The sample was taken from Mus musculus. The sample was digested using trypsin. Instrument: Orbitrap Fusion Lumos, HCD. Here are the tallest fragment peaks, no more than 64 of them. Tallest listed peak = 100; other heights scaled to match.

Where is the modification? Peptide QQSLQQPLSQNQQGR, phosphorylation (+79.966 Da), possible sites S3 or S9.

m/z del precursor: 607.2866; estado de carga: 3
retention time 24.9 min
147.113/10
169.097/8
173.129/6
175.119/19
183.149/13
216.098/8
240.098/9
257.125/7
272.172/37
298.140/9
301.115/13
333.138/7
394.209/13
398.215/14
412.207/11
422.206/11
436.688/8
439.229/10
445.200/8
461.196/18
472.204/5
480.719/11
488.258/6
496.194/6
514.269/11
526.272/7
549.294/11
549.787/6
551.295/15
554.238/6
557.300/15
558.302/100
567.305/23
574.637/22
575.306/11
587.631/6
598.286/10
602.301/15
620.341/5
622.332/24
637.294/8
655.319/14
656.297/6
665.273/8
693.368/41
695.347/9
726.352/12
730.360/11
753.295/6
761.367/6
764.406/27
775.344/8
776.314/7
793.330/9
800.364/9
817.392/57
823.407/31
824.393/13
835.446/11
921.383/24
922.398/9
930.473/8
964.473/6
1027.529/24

With the modification on S3 there is a fit to y9^2 at 514.269, y7 at 817.392 and y9 at 1027.529; with it on S9 there is not. The modification is assigned to S3: QQS[Phospho]LQQPLSQNQQGR.

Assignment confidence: 99%
Ion assignments: 817.39 is y7, 1027.53 is y9, 175.12 is y1, 602.30 is y5, 730.36 is y6, 514.27 is y9^2, 439.23 is b4-H3PO4, 695.35 is b6-H3PO4, 793.33 is b6, 240.10 is b2-NH3, 800.36 is y7-NH3, 930.47 is y8, 257.13 is b2, 488.26 is y4